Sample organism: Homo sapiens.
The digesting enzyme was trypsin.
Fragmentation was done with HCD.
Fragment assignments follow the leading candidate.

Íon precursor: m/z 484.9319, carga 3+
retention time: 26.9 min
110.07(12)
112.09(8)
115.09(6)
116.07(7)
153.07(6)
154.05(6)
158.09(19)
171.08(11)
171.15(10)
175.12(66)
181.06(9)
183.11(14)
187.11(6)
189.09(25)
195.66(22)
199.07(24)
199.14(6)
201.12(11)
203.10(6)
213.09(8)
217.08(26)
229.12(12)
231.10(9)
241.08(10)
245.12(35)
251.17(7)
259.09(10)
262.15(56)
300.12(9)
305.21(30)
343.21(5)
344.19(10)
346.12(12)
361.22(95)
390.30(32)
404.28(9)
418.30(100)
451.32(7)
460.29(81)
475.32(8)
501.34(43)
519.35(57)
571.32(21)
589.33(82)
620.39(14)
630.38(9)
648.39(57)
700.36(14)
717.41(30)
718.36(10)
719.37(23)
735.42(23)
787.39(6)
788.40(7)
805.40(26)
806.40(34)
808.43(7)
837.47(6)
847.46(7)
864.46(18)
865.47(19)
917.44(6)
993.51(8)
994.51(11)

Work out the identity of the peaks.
{"y1 +R": 175.12, "y2 +S": 262.15, "y3 +V": 361.22, "y4 +V": 460.29, "y5 +E": 589.33, "y6 +E": 718.36, "y7 +S": 805.40, "b1 +[+304.2071]-I": 418.30, "b2 +T": 519.35, "b3 +E": 648.39, "b4 +S": 735.42, "b5 +E": 864.46, "b6 +E": 993.51, "y1-17": 158.09, "y2-17": 245.12, "y3-18": 343.21, "y3-17": 344.19, "y5-18": 571.32, "y6-18": 700.36, "y7-18": 787.39, "b2-18": 501.34, "b3-18": 630.38, "b4-18": 717.41, "a1": 390.30, "a3": 620.39, "internal-VV-28": 171.15, "internal-VS": 187.11, "internal-ES-28": 189.09, "internal-ES-18": 199.07, "internal-VV": 199.14, "internal-EV-28": 201.12, "internal-TE-28": 203.10, "internal-TE-18": 213.09, "internal-ES": 217.08, "internal-EV": 229.12, "internal-TE": 231.10, "internal-EE-18": 241.08, "internal-EE": 259.09, "internal-ESE": 346.12, "imm R-17": 112.09, "cleaved tag": 305.21, "b5 isotope": 865.47}

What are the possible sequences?
1) [+304.2071]-ITESEEVVSR: 99%